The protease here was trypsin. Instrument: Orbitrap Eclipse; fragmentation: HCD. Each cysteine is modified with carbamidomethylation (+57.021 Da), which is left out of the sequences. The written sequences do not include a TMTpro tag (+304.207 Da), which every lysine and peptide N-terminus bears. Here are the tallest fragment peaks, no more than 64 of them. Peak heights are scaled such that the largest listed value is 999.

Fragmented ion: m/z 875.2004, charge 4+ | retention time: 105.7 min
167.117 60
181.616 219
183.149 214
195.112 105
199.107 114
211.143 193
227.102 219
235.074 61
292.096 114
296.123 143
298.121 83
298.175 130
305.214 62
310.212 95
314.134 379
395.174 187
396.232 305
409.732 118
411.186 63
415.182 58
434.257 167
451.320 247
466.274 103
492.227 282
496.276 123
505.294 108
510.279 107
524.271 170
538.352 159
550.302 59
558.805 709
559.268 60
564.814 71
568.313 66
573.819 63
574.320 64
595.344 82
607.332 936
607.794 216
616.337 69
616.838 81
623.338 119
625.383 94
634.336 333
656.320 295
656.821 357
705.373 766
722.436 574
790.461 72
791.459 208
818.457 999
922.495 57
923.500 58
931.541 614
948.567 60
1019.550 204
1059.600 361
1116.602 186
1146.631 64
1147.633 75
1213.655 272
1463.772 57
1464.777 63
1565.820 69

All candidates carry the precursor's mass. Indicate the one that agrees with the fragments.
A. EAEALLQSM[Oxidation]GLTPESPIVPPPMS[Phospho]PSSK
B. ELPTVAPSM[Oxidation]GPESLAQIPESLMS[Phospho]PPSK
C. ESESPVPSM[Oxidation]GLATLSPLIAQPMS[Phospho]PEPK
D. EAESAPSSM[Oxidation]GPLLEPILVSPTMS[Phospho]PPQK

A
A count of matched b and y ions gives 16 for A, 3 for B, 2 for C and 4 for D.

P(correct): 99%
Fragment matches:
451.320,y1
538.352,y2
625.383,y3
722.436,y4
559.268,y7++
607.794,y8++
656.320,y9++
434.257,b1
505.294,b2
634.336,b3
705.373,b4
818.457,b5
931.541,b6
1059.600,b7
1146.631,b8
1463.772,b11
791.459,y5-H3PO4
396.232,y5-H3PO4++
922.495,y6-H3PO4
1019.550,y7-H3PO4
510.279,y7-H3PO4++
1116.602,y8-H3PO4
558.805,y8-H3PO4++
1213.655,y9-H3PO4
607.332,y9-H3PO4++
790.461,a5
167.117,PP-CO internal
183.149,PI-CO internal
195.112,PP internal
199.107,TP internal
211.143,PI internal
227.102,PE internal
235.074,SM[Oxidation] internal
292.096,SM[Oxidation]G internal
296.123,PES-H2O internal
298.175,SPI internal
310.212,PIV internal
314.134,PES internal
411.186,PESP internal
415.182,TPES internal
524.271,PESPI internal
623.338,PESPIV internal
305.214,cleaved tag
656.821,y9++ iso1
923.500,y6-H3PO4 iso1
1147.633,b8 iso1
1464.777,b11 iso1